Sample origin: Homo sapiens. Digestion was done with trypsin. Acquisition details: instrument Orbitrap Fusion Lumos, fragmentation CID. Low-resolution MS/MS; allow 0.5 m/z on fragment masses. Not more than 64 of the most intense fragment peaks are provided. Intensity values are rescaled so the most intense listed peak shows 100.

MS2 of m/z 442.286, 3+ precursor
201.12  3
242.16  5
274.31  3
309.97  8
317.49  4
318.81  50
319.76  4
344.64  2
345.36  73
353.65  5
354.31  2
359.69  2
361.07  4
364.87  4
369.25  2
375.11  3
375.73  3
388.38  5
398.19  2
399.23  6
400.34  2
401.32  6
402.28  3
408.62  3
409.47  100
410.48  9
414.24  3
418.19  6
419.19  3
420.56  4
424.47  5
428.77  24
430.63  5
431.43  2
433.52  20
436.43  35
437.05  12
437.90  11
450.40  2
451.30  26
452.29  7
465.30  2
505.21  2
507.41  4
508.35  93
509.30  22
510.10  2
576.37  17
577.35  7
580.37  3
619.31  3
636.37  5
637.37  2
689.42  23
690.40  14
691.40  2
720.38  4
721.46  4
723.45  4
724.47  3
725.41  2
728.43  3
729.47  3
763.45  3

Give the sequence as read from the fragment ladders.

Neutral precursor mass: 1323.836 Da, from m/z 442.286 at charge 3+.

Take water plus a proton (19.018) as the start and read the y series from the C-terminus:
y1 451.30: +432.28 = K(+304.21)
y2 508.35: +57.05 = G
y3 636.37: +128.02 = Q
Subtracting the last y ion from MH+: 688.47 = residues not identified by this step

From the N-terminus, the b series, with one proton (1.007) as its origin:
b1 418.19: +417.18 = L/I with the terminal +304.21
b2 505.21: +87.02 = S
b3 576.37: +71.16 = A
b4 689.42: +113.05 = L/I
Interval from the last b ion to the full peptide (MH+ less H2O): 617.41 = residues not identified by this step

This spectrum was matched to (tmtpro)-ISALQGK(tmtpro), which has a computed mass of 1323.837 Da. These steps cannot tell L from I.

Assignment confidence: 99%
Assignments: {"y1": 451.30, "y2": 508.35, "y3": 636.37, "y3^2+": 318.81, "b1": 418.19, "b2": 505.21, "b3": 576.37, "b4": 689.42, "b4^2+": 345.36, "b5^2+": 409.47, "b6-18^2+": 428.77, "p-18^3+": 436.43, "y1 isotope": 452.29, "y2 isotope": 509.30, "b3 isotope": 577.35, "y3 isotope": 637.37}